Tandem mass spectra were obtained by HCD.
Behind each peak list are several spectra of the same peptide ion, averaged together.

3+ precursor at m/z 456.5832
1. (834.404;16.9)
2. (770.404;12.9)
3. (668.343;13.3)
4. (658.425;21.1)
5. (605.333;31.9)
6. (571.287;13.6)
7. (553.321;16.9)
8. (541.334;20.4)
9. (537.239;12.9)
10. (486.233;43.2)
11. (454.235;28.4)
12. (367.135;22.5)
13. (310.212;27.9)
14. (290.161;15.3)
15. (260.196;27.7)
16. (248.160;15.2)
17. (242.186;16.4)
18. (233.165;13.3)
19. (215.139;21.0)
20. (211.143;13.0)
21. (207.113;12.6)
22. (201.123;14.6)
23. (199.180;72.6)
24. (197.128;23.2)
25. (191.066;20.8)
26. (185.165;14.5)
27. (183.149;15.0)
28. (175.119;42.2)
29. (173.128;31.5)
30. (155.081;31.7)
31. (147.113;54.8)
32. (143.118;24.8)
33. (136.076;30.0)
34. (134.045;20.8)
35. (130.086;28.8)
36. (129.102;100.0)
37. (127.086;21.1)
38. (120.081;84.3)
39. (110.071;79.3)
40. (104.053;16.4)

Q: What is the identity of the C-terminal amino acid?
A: It is lysine (K).

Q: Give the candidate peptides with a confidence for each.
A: IIGIHGGDPLM(ox)TK 0.99

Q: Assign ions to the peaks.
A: immonium M (104.053), immonium H (110.071), y1-18 (129.102), y1-17 (130.086), y1 (147.113), a2 (199.180), y2 (248.160), int. HGGD (367.135), y9-64^2 (454.235), y9^2 (486.233), y5-64 (541.334), y11^2 (571.287), y5 (605.333), y8-64 (770.404), y8 (834.404)